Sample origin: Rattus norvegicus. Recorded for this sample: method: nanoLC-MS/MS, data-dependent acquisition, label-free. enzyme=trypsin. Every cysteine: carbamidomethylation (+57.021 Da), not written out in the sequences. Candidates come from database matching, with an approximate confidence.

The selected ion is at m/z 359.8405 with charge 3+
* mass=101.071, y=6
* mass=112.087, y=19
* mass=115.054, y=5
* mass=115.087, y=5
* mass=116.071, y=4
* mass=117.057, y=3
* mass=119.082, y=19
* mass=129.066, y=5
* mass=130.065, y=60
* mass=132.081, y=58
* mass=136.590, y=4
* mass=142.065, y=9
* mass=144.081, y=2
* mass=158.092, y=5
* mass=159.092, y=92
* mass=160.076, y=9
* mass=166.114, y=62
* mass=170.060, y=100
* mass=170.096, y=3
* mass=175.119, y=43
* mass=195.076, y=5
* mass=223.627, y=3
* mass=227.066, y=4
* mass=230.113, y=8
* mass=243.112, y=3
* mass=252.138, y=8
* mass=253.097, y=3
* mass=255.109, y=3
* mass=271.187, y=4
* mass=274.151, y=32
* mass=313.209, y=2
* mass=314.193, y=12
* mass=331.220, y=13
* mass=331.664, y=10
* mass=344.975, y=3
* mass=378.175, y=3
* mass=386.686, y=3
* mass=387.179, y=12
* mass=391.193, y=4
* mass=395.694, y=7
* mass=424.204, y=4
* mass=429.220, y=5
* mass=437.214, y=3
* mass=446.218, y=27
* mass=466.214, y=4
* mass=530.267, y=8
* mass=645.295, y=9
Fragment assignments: 175.119 -> y1 +R | 331.220 -> y2 +R | 166.114 -> y2^2 | 223.627 -> y3^2 +D | 274.151 -> y4^2 +T | 331.664 -> y5^2 +D | 395.694 -> y6^2 +Q | 446.218 -> y7^2 +T | 158.092 -> y1-NH3 | 313.209 -> y2-H2O | 314.193 -> y2-NH3 | 429.220 -> y3-NH3 | 530.267 -> y4-NH3 | 645.295 -> y5-NH3 | 386.686 -> y6-H2O^2 | 387.179 -> y6-NH3^2 | 437.214 -> y7-H2O^2 | 230.113 -> int TQ | 101.071 -> imm. Q | 112.087 -> imm. R-NH3 | 159.092 -> imm. W
Top candidate: WTQDTDRR
Match confidence: confident, 99%
Competing matches: none
Formula: C44H68N16O16; Calculated mass: 1076.4999 Da; Error: -0.2 ppm; Intensity explained: 53%; Bond coverage: 7 of 7; Organism: Rattus norvegicus; Measured neutral mass: 1076.500 Da